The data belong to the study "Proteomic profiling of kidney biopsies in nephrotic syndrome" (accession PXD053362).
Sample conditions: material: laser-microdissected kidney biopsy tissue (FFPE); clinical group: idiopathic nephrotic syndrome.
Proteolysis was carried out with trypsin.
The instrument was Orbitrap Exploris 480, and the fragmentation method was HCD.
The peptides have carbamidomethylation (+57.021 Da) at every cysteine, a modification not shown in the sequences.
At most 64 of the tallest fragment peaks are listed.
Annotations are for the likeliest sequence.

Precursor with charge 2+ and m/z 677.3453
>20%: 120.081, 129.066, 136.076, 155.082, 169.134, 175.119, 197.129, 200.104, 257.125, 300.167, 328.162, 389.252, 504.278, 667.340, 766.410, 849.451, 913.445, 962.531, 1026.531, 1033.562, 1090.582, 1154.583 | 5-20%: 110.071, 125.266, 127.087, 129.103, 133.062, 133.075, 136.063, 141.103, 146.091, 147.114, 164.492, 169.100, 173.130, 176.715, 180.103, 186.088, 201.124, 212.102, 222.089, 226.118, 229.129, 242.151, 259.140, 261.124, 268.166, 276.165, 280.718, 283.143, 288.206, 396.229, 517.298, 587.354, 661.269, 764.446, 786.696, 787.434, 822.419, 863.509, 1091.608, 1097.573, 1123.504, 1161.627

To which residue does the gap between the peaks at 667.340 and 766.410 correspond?
Difference 99.070, in line with valine (V) (residue mass 99.068).

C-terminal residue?
That is arginine (R).

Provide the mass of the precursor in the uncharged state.
Neutral mass = 2 × (m/z − 1.00728) = 1352.676 Da.

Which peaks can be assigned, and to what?
175.119	y1 +R
276.165	y2 +T
389.252	y3 +I
504.278	y4 +D
667.340	y5 +Y
766.410	y6 +V
913.445	y7 +M(+15.99)
1026.531	y8 +L
1097.573	y9 +A
1154.583	y10 +G
129.066	b2 +GA
200.104	b3 +A
257.125	b4 +G
328.162	b5 +A
259.140	y2-17
849.451	y7-64
962.531	y8-64
1033.562	y9-64
1161.627	y11-64
229.129	a4
300.167	a5
242.151	int(GAL)
136.076	Imm-Y

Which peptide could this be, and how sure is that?
GAAGALM(+15.99)VYDITR (confident, 99%)